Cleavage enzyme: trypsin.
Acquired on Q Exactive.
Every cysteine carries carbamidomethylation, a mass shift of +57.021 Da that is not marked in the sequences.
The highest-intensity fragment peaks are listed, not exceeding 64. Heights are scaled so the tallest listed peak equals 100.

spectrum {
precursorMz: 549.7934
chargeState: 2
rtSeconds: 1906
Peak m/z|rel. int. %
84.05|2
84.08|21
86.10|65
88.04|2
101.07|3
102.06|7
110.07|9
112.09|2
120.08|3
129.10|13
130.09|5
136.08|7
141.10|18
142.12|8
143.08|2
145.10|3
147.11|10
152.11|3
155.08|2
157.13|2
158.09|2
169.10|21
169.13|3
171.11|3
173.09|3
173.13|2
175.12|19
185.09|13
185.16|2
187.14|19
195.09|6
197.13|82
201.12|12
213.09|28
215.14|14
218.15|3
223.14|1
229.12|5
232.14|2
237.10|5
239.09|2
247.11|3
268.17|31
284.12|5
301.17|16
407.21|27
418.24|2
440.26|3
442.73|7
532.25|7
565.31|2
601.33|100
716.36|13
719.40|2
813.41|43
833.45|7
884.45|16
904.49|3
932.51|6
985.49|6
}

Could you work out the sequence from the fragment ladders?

Converting the precursor at m/z 549.7934 (2+) to neutral mass gives 1097.572 Da.

y series | from C-terminus | start H2O + H+ (19.018):
y1 175.12: +156.10 = R
y ion 601.33: +426.21 = an unread stretch
y ion 716.36: +115.03 = D
y ion 813.41: +97.05 = P
y ion 884.45: +71.04 = A
y ion 985.49: +101.04 = T
Step from the final y ion to the whole peptide (MH+): 113.09 = L/I

From these steps alone: LTAPD<426.21>R. L stands for leucine or isoleucine, which have the same mass.

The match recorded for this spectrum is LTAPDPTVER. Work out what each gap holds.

- PTVE: calculated 426.211, observed 426.21
Total: 1097.572 Da calculated, 1097.572 Da from the precursor.

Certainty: confident, 99%
Identified fragments: {"y1+": 175.12, "y5+": 601.33, "y5++": 301.17, "y6+": 716.36, "y7+": 813.41, "y7++": 407.21, "y8+": 884.45, "y8++": 442.73, "y9+": 985.49, "b2+": 215.14, "y1-NH3+": 158.09, "b2-H2O+": 197.13, "b3-H2O+": 268.17, "a2+": 187.14, "internal AP-CO": 141.10, "internal TA-CO": 145.10, "internal TA-H2O": 155.08, "internal AP": 169.10, "internal TA": 173.09, "internal TV-CO": 173.13, "internal PD-CO": 185.09, "internal TV": 201.12, "internal PD": 213.09, "internal VE": 229.12, "internal APD": 284.12, "imm(E-H2O)": 84.05, "imm(L/I)": 86.10, "imm(D)": 88.04, "imm(E)": 102.06, "imm(R-NH3)": 112.09}